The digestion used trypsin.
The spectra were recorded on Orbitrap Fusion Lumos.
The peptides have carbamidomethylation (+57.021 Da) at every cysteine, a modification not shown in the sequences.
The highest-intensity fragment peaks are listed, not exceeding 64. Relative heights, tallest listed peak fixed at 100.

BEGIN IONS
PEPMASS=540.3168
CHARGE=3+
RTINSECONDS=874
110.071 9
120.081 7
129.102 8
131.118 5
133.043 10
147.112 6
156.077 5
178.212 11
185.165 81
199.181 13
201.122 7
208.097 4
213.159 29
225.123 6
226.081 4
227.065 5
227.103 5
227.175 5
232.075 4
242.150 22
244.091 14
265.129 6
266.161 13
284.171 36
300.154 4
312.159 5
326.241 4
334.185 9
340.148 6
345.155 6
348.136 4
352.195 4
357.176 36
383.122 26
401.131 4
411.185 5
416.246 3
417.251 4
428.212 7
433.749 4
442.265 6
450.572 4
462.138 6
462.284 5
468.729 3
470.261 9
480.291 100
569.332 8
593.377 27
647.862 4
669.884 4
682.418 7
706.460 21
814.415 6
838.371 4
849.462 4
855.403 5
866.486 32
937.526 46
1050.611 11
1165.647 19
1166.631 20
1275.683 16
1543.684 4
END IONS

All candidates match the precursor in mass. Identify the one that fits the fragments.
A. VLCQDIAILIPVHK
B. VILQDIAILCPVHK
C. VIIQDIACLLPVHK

Answer C: VIIQDIACLLPVHK. The number of matched b and y ions is 6 for A, 12 for B and 14 for C.

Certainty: very high
Ion assignments:
immonium H: 110.071
y1-18: 129.102
immonium C(cam): 133.043
y1: 147.112
a2: 185.165
int(II-28): 199.181
b2: 213.159
int(II): 227.175
int(AC): 232.075
int(IQ): 242.150
int(QD): 244.091
y2-18: 266.161
y2: 284.171
int(DIA): 300.154
b3: 326.241
int(PVH): 334.185
int(IQD): 357.176
int(QDIA): 428.212
y7^2+: 433.749
y4-18: 462.284
int(IIQD): 470.261
y4: 480.291
b5: 569.332
y5: 593.377
b6: 682.418
y6: 706.460
y7-17: 849.462
y7: 866.486
y8: 937.526
y9: 1050.611
y10: 1165.647
y11-18: 1275.683